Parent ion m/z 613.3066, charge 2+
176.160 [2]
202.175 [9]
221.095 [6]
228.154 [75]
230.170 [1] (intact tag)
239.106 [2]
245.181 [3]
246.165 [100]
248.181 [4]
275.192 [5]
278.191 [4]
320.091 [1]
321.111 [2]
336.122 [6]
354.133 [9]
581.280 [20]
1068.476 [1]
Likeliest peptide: (tmt)-C(cam)HAANPNGR (tentative, 60%)
Neutral mass: 1224.599 Da

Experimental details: The specimen is from Homo sapiens. Recorded for this sample: strain: HEK293; material: cell lysate; treatment: anti-myc co-immunoprecipitation (PMP22 bait); extract: anti-myc immunoprecipitate; method: TMT 6-plex, MudPIT LC-MS/MS. Proteolysis was carried out with trypsin. The fragmentation method was HCD.